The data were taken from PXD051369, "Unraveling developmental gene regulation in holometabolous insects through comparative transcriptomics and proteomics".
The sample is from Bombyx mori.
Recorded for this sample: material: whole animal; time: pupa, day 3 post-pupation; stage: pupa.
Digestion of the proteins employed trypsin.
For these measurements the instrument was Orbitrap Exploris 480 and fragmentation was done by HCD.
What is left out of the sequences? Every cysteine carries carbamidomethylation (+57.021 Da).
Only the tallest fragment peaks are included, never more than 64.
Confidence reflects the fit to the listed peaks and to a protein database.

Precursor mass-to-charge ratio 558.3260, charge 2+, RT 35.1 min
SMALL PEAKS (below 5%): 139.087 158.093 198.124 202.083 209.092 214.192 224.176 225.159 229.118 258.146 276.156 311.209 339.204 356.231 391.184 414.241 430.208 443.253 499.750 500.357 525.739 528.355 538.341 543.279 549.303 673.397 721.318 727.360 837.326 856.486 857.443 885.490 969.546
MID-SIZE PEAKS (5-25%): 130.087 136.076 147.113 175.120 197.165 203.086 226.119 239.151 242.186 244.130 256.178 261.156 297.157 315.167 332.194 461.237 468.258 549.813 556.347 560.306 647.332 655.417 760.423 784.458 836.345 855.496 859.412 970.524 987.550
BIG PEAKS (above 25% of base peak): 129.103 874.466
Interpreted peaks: 129.103: y1-H2O, 130.087: y1-NH3, 147.113: y1, 202.083: int. NS, 214.192: a2, 224.176: b2-H2O, 225.159: b2-NH3, 229.118: int. VE, 242.186: b2, 244.130: y2-NH3, 261.156: y2, 315.167: y3-NH3, 332.194: y3, 339.204: b3-NH3, 356.231: b3, 461.237: y4, 528.355: a5, 538.341: b5-H2O, 543.279: y5-NH3, 549.813: prec-NH3++, 556.347: b5, 560.306: y5, 655.417: b6, 760.423: y7, 784.458: b7, 855.496: b8, 857.443: y8-NH3, 874.466: y8, 969.546: b9, 970.524: y9-NH3, 987.550: y9
Peptide: KLNSIVEANK (99%)
Formula: C48H86N14O16 | Calculated mass: 1114.6346 Da | Precursor error: +2.5 ppm | Intensity explained: 65% | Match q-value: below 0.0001 | From protein: glutathione transferase (692631, Q7Z1E3)
Apparently also in the isolation window: VRPDVCVGGR (2+, m/z 557.79): 175.120: y1, 256.178: b2, 468.258: b4, 647.332: y6, 727.360: b6, 859.412: y8